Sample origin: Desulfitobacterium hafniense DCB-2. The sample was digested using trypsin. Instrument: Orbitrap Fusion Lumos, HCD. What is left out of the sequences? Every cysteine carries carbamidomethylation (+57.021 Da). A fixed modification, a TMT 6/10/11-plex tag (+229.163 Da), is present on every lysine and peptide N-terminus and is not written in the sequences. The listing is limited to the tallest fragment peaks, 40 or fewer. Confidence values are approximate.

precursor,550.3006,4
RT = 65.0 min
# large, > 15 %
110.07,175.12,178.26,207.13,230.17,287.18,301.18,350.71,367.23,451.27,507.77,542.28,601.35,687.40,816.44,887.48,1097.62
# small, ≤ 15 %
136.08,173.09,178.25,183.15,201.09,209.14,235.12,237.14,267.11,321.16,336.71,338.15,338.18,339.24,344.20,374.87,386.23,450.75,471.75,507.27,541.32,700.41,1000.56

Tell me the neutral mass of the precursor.
Take the m/z, subtract 1.00728, multiply what remains by 4, and you get 2197.173 Da.

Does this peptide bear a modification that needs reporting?
No, none.

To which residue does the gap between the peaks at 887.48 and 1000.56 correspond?
A residue mass of 113.08, that of leucine or isoleucine (L/I), matches the observed gap of 113.08.

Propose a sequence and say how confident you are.
#1 HPHVAENSPLAEHVLYR: 0.99

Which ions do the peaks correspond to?
| m/z | ion |
|---|---|
| 175.12 | y1 |
| 338.18 | y2 |
| 451.27 | y3 |
| 687.40 | y5 |
| 344.20 | y5^2 |
| 816.44 | y6 |
| 887.48 | y7 |
| 1000.56 | y8 |
| 1097.62 | y9 |
| 367.23 | b1 |
| 601.35 | b3 |
| 301.18 | b3^2 |
| 700.41 | b4 |
| 350.71 | b4^2 |
| 386.23 | b5^2 |
| 450.75 | b6^2 |
| 507.77 | b7^2 |
| 321.16 | y2-17 |
| 542.28 | b8-18^2 |
| 339.24 | a1 |
| 173.09 | internal-AE-28 |
| 201.09 | internal-AE |
| 207.13 | internal-PH-28 |
| 209.14 | internal-HV-28 |
| 235.12 | internal-PH |
| 237.14 | internal-HV |
| 267.11 | internal-EH |
| 338.15 | internal-AEH |
| 110.07 | immonium H |
| 136.08 | immonium Y |
| 230.17 | intact tag |

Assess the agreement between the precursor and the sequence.
Theoretical m/z 550.2972; mass error +6.3 ppm.